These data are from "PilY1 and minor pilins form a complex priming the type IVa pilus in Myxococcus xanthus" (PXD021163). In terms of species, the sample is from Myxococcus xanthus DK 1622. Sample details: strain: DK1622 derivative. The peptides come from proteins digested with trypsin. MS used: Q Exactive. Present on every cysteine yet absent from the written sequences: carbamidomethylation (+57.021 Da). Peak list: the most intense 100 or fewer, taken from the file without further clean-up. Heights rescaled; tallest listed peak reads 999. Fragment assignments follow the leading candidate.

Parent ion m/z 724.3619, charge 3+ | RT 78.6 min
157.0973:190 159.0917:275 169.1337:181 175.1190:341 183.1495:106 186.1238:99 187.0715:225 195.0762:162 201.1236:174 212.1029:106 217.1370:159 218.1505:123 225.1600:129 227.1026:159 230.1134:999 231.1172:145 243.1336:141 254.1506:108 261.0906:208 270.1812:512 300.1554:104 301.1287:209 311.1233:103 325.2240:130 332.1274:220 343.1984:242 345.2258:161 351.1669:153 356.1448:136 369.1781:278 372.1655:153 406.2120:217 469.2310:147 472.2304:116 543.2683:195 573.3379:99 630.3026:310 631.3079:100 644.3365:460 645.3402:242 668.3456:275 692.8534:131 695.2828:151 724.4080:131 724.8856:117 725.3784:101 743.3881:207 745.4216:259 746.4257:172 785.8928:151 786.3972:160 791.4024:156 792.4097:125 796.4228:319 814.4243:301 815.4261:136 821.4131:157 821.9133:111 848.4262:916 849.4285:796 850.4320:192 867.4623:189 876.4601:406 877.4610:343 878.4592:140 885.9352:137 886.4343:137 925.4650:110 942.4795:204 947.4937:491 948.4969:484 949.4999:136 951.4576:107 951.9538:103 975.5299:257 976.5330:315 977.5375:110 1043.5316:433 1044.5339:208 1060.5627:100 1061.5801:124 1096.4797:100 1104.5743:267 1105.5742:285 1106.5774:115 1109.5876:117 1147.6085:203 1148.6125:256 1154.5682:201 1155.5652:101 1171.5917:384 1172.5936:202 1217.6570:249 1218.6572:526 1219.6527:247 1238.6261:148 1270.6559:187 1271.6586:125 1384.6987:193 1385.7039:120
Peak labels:
mz,ion
157.0973,b2
159.0917,immonium W
201.1236,y2-NH3
218.1505,y2
270.1812,b3
332.1274,int. MEA
372.1655,int. AWN
406.2120,y4
543.2683,y5
630.3026,y6
631.3079,y6 13C
692.8534,y13++
743.3881,y7
785.8928,y14++
786.3972,y14++ 13C
814.4243,y8
815.4261,y8 13C
821.4131,y15++
821.9133,y15++ 13C
885.9352,y16++
886.4343,y16++ 13C
925.4650,y9-NH3
942.4795,y9
951.4576,y17++
951.9538,y17++ 13C
1043.5316,y10
1044.5339,y10 13C
1154.5682,y11-NH3
1155.5652,y11-NH3 13C
1171.5917,y11
1172.5936,y11 13C
1270.6559,y12
1271.6586,y12 13C
1384.6987,y13
1385.7039,y13 13C
Peptide: VGLMEAWNVQTQALSHGMAK
P(correct): 99%
Other candidates: none close
Theoretical neutral mass: 2170.0663 Da; Share of listed intensity explained: 31%; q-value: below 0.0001; Taxon: Myxococcus xanthus; Precursor neutral mass: 2170.064 Da; Order taken from the database: V1-G2, G17-M18, A19-K20
Probable second peptide in the scan: EGISLVGFPVSADR, charge 2, m/z 723.88; its peaks: y1 175.1190, b2 187.0715, b3 300.1554, y6 644.3365, y7 791.4024, y8 848.4262, y9 947.4937, y11 1147.6085